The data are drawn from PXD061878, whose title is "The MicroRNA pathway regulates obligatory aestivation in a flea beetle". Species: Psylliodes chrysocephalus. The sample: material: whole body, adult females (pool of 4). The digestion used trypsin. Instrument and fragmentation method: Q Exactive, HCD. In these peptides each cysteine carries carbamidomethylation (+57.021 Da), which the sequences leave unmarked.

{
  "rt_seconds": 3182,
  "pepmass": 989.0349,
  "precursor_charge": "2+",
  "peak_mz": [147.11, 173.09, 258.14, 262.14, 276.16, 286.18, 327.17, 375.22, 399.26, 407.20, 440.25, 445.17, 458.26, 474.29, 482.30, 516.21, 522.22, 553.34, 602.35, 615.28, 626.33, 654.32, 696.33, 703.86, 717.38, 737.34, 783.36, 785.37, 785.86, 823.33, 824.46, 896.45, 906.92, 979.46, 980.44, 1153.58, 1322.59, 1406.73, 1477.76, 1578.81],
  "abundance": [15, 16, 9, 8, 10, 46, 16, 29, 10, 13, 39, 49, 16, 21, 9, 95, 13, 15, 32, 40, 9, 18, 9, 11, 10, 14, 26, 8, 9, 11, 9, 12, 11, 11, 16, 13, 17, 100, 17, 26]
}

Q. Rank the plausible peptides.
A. TAIITAPATQLISSGQYNK (99%)

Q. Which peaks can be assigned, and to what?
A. 147.11 = y1 +K; 696.33 = y6; 783.36 = y7 +S; 896.45 = y8 +I; 1406.73 = y13; 703.86 = y13^2+; 1477.76 = y14 +A; 1578.81 = y15 +T; 173.09 = b2 +TA; 286.18 = b3 +I; 399.26 = b4 +I; 407.20 = y3-NH3; 482.30 = b5-H2O; 553.34 = b6-H2O

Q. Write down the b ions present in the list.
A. b2, b3 and b4.

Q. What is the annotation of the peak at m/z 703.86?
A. m/z 703.86 is labelled y13^2+, which refers to the last 13 residues (PATQLISSGQYNK), charge 2+.

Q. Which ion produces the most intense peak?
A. The peak at m/z 1406.73 is y13: the last 13 residues (PATQLISSGQYNK), charge 1+.

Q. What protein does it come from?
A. Carboxylesterase type B domain-containing protein (PSYICH_LOCUS13980, A0A9P0D7M9), residues 313 to 331.